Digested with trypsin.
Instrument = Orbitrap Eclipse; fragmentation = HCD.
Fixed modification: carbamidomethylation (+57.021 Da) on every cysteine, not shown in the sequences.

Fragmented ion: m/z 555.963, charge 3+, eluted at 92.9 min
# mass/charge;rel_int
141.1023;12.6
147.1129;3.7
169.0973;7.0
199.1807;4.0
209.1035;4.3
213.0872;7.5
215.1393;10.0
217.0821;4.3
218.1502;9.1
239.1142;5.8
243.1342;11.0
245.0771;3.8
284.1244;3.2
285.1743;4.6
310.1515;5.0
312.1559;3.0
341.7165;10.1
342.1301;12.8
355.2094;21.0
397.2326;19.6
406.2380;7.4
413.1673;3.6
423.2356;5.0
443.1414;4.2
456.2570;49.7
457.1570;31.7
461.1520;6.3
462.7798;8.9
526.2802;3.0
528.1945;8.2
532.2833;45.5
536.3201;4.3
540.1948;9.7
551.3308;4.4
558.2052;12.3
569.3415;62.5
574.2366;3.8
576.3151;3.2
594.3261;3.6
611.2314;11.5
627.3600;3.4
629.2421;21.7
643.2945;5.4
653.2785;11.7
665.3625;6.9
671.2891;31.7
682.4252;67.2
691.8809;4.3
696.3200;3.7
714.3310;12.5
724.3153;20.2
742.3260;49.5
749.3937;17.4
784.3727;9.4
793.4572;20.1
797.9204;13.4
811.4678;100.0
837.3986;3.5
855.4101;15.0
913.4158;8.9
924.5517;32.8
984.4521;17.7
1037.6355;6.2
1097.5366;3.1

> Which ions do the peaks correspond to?
y1+ +K: 147.1129
y2+ +A: 218.1502
y3+ +H: 355.2094
y4+ +T: 456.2570
y5+ +L: 569.3415
y5++: 285.1743
y6+ +L: 682.4252
y6++: 341.7165
y7+ +E: 811.4678
y7++: 406.2380
y8+ +I: 924.5517
y8++: 462.7798
y9+ +L: 1037.6355
y11++ +DT: 627.3600
y12++ +E: 691.8809
y13++ +D: 749.3937
y14++ +P: 797.9204
y14+++: 532.2833
b2+ +AP: 169.0973
b3+ +D: 284.1244
b4+ +E: 413.1673
b5+ +D: 528.1945
b6+ +T: 629.2421
b7+ +L: 742.3260
b8+ +I: 855.4101
b9+ +E: 984.4521
b10+ +L: 1097.5366
y5-H2O+: 551.3308
y7-H2O+: 793.4572
y7-H2O++: 397.2326
b6-H2O+: 611.2314
b7-H2O+: 724.3153
b8-H2O+: 837.3986
a2+: 141.1023
a7+: 714.3310
int. HA: 209.1035
int. PD: 213.0872
int. TL: 215.1393
int. DT: 217.0821
int. TH: 239.1142
int. IE: 243.1342
int. DE: 245.0771
int. THA: 310.1515
int. PDE: 342.1301
int. LTHA: 423.2356
int. PDED: 457.1570
int. DEDT: 461.1520
int. PDEDT: 558.2052
int. PDEDTL: 671.2891

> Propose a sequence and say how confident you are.
APDEDTLIELLTHAK
Conf.: firm